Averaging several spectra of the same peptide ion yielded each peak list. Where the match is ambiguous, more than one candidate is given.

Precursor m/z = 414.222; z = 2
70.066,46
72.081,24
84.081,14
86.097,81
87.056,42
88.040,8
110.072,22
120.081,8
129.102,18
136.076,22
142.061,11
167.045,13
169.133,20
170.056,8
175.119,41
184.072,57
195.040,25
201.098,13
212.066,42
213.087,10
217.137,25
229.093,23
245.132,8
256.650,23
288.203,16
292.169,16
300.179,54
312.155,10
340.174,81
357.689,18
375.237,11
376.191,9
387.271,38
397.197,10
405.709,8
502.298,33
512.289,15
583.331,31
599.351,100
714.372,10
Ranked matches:
  NNPDVIR (99%)
Modified residues: none | Chemical formula: C34H58N12O12 | Calculated monoisotopic mass: 826.4297 Da | Explained intensity: 55% | Backbone bonds with an ion: 5 of 6 | Protein match: High-affinity branched-chain amino acid transport ATP-binding protein LivG (livG, P0A9S7) | Protein's organism: Escherichia coli | Order taken from the database: none
Annotated peaks:
70.066,46 = imm P
72.081,24 = imm V
84.081,14 = ?
86.097,81 = imm L/I
87.056,42 = a1
88.040,8 = imm D
110.072,22 = ?
120.081,8 = ?
129.102,18 = ?
136.076,22 = ?
142.061,11 = ?
167.045,13 = ?
169.133,20 = ?
170.056,8 = ?
175.119,41 = y1
184.072,57 = ?
195.040,25 = ?
201.098,13 = a2
212.066,42 = b2-NH3
213.087,10 = int PD
217.137,25 = ?
229.093,23 = b2
245.132,8 = ?
256.650,23 = ?
288.203,16 = y2
292.169,16 = ?
300.179,54 = y5²⁺
312.155,10 = int PDV
340.174,81 = ?
357.689,18 = ?
375.237,11 = ?
376.191,9 = ?
387.271,38 = y3
397.197,10 = ?
405.709,8 = p-NH3²⁺
502.298,33 = y4
512.289,15 = ?
583.331,31 = ?
599.351,100 = y5
714.372,10 = ?

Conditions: Species of origin: Escherichia coli. For these spectra the fragmentation method was HCD.